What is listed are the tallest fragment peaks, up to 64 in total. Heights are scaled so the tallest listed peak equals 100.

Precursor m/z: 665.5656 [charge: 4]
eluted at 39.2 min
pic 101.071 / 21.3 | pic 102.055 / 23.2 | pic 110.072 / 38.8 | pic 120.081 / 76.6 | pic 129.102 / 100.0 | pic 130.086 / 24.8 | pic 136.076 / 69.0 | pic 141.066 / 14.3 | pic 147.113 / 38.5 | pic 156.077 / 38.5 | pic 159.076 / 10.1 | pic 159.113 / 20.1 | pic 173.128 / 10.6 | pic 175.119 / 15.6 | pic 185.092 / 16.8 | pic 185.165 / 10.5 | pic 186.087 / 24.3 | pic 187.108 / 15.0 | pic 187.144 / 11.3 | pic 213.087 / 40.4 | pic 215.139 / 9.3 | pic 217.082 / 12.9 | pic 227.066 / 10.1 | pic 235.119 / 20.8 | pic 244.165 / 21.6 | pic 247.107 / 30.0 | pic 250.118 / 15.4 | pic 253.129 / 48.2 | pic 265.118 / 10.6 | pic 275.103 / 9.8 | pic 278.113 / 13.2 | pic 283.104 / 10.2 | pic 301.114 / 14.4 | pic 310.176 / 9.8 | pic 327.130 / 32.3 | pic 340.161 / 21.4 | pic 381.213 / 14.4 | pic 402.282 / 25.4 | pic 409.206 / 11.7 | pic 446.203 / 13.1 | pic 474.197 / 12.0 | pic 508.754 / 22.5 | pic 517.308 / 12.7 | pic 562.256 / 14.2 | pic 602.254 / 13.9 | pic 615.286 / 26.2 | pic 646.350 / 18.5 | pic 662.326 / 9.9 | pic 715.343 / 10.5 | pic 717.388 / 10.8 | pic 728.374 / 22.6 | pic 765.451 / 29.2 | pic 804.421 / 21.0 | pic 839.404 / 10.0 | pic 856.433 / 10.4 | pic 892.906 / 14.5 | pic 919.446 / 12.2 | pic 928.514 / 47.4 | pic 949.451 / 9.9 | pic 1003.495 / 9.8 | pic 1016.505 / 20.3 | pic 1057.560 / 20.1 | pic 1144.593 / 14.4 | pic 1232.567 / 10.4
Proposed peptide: QDGQFSVLFTKCDSSPDSAEDVRK [highly likely, 90%]
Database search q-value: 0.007
From protein: Alpha-2-HS-glycoprotein (AHSG, P12763)
Protein's organism: Bos taurus
Precursor neutral mass: 2658.233 Da
Explained peaks:
a1 101.071
immonium E 102.055
immonium F 120.081
y1-H2O 129.102
y1-NH3 130.086
y1 147.113
b2-NH3 227.066
b3-H2O 283.104
b3 301.114
y3 402.282
y9++ 508.754
y4 517.308
y5 646.350
y6 717.388
y7 804.421
y16++ 892.906
y8 919.446
y17++ 949.451
y9 1016.505

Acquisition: The study's record names Homo sapiens and Mycobacterium tuberculosis H37Rv. Experimental condition: material: exhaled breath condensate; extract: total protein, trypsin digest. Enzyme: trypsin. Instrument of acquisition: Q Exactive HF-X.